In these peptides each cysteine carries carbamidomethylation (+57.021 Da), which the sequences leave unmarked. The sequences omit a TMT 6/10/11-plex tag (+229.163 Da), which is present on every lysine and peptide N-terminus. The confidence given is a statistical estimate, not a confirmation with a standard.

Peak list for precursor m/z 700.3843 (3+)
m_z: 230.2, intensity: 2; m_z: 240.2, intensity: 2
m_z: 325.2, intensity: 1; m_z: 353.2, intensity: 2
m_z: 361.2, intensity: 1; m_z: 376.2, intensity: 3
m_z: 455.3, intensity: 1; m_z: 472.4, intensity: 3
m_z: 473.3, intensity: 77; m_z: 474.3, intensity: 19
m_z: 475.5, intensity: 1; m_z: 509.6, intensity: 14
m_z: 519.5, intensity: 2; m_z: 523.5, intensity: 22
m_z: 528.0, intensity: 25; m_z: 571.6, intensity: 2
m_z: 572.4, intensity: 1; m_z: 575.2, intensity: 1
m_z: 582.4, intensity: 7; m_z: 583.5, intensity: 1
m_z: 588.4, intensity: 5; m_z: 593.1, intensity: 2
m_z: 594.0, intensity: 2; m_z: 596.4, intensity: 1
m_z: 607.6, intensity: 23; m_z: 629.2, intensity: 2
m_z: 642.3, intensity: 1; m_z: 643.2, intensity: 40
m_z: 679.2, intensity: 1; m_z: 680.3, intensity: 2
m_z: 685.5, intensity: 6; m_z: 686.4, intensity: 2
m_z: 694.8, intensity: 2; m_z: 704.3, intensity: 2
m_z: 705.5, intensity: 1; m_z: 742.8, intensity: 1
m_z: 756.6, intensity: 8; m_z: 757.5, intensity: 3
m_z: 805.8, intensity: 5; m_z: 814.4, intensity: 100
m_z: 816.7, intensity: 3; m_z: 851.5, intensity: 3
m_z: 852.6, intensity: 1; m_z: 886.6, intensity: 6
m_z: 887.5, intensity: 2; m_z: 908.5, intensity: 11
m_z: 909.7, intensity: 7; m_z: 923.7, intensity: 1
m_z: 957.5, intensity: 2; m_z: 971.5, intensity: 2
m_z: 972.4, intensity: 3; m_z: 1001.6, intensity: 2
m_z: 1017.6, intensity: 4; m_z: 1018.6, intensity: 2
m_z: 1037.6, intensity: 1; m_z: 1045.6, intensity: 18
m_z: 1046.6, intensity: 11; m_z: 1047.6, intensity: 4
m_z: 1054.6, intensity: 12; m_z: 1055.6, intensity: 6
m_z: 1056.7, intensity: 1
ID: MITEFGHPAAINDPK
Reliability: 99%
Formula: C89[13C]8H153N21[15N]2O26S
Mass error: +1.1 ppm
Matched intensity: 57%
Protein match: WD repeat-containing protein WRAP73 (WRAP73, Q9P2S5)
Position in protein: 257-271
Precursor neutral mass: 2098.131 Da
Residues whose order the peaks leave open: M1-E4, P8-A9, I11-N12
Peak assignments: 376.2 [y1] | 473.3 [y2] | 523.5 [b7 2+] | 528.0 [y8 2+] | 588.4 [y3] | 607.6 [b9 2+] | 643.2 [b10 2+] | 685.5 [y4-NH3] | 704.3 [b4] | 705.5 [b4 isotope] | 756.6 [b12 2+] | 851.5 [b5] | 852.6 [b5 isotope] | 886.6 [y6] | 887.5 [y6 isotope] | 908.5 [b6] | 1045.6 [b7] | 1046.6 [b7 isotope] | 1054.6 [y8] | 1055.6 [y8 isotope]

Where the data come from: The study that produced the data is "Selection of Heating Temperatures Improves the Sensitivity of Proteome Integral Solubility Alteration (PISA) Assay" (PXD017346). Sample from Homo sapiens. Lysates reduced (TCEP), alkylated (iodoacetamide), SP3 on-bead Lys-C/trypsin digestion, TMT labelling, pooling, high-pH reversed-phase fractionation into 24 fractions; LC-MS/MS with FAIMS on Orbitrap Fusion. The sample: material: cell line lysate. Peptides were generated by digestion with trypsin. The mass spectrometer used was Orbitrap Fusion, with CID as the fragmentation method. Fragment tolerance: 0.5 m/z.